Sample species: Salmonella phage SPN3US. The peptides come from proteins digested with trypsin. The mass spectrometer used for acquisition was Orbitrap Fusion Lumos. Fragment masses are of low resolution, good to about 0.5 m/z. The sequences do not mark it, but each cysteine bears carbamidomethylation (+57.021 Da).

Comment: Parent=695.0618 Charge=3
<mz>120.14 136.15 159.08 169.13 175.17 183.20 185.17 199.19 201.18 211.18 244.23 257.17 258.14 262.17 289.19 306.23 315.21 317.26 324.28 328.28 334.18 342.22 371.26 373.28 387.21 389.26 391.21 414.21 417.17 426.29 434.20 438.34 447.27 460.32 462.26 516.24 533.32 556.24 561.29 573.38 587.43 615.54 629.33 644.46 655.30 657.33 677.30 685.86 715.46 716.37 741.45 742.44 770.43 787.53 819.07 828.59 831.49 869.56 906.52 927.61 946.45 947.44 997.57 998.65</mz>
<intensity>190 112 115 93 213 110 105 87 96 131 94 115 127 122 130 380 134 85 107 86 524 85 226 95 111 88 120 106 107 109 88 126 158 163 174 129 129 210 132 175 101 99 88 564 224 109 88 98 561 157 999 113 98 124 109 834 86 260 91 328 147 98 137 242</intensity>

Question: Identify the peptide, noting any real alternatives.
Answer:
* WFIPLLNTTQQPALATLR | secure

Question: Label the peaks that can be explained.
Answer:
y1	175.17
y3	389.26
y4	460.32
y5	573.38
y6	644.46
y7	741.45
y8	869.56
y9	997.57
y15^2	819.07
b2	334.18
b3	447.27
a2	306.23
y3-H2O or y7^2	371.26
b5 or y12^2	657.33
b6 or y14^2	770.43
Imm-F	120.14
Imm-W	159.08
y7 iso1	742.44

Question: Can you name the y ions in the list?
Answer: y1, y3, y4, y5, y6, y7, y8, y9 and y15.